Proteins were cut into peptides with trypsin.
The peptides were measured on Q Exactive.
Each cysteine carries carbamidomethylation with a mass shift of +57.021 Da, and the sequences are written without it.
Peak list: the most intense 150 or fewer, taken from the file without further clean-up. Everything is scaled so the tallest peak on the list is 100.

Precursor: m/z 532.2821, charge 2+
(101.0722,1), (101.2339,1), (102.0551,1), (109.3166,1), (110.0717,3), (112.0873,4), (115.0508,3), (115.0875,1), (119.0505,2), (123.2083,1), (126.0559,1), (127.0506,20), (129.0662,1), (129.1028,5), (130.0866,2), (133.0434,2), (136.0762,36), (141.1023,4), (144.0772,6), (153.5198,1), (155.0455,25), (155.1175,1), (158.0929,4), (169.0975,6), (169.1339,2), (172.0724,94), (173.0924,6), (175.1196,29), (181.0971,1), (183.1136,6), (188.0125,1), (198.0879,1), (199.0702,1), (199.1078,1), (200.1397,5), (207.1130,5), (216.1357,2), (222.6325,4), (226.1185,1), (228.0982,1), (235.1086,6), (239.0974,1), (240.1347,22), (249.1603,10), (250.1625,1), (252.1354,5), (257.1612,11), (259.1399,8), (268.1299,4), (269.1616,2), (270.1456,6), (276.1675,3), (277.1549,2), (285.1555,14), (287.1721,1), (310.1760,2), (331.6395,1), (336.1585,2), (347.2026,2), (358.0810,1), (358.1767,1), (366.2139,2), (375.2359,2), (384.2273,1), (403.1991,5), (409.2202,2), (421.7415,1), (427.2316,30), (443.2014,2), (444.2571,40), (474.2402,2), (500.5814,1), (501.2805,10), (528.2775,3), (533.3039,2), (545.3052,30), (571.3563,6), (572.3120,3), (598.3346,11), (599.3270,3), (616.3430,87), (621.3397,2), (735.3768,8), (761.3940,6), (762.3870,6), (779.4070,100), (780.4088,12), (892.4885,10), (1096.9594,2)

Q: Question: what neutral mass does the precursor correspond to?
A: 1062.550 Da, obtained as 2 × (m/z − 1.00728).

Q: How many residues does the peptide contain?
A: 10 residues in total.

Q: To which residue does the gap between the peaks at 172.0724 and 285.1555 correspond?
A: A difference of 113.0831 is observed; it matches leucine or isoleucine (L/I), residue mass 113.0841.

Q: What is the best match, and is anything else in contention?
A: GNIYATPATR
Posterior probability: 99%

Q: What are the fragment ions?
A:
112.0873	imm R-NH3
136.0762	imm Y
141.1023	internal PA-CO
144.0772	a2
155.0455	b2-NH3
158.0929	y1-NH3
169.0975	internal PA
172.0724	b2
173.0924	internal AT
175.1196	y1
181.0971	internal TP-H2O
199.1078	internal TP
207.1130	internal YA-CO
235.1086	internal YA
249.1603	internal IY-CO
250.1625	internal IY-CO M+1
252.1354	internal ATP-H2O
257.1612	a3
259.1399	y2-NH3
268.1299	b3-NH3
270.1456	internal ATP
276.1675	y2
277.1549	internal IY
285.1555	b3
336.1585	internal YAT
347.2026	y3
427.2316	y4-NH3
444.2571	y4
528.2775	y5-NH3
545.3052	y5
598.3346	y6-H2O
616.3430	y6
761.3940	y7-H2O
762.3870	y7-NH3
779.4070	y7
780.4088	y7 M+1
892.4885	y8

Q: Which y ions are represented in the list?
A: y1, y2, y3, y4, y5, y6, y7 and y8.